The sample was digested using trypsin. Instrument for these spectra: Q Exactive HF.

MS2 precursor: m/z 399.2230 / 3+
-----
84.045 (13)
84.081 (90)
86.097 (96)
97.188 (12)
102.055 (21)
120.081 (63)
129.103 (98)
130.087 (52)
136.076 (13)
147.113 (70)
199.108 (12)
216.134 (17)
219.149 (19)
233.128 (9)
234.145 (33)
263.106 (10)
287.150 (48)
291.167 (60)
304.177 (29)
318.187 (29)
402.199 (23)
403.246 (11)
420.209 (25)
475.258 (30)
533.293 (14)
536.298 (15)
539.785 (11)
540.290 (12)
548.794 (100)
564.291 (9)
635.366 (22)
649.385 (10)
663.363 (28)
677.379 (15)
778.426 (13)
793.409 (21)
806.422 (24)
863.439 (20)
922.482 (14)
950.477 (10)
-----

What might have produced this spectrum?
VFRPYLEGSK
ID confidence: confident, 99%

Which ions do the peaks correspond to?
84.045: immonium E-H2O, 84.081: immonium K-NH3, 86.097: immonium L/I, 102.055: immonium E, 120.081: immonium F, 129.103: y1-H2O, 130.087: y1-NH3, 136.076: immonium Y, 147.113: y1, 216.134: y2-H2O, 219.149: a2, 234.145: y2, 291.167: y3, 304.177: internal-FR, 402.199: y4-H2O, 403.246: b3, 420.209: y4, 475.258: y8++, 533.293: y5, 539.785: y9-H2O++, 540.290: y9-H2O++ M+1, 548.794: y9++, 564.291: internal-FRPY, 635.366: a5, 663.363: b5, 793.409: y7

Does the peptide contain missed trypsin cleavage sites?
Missed cleavages: none.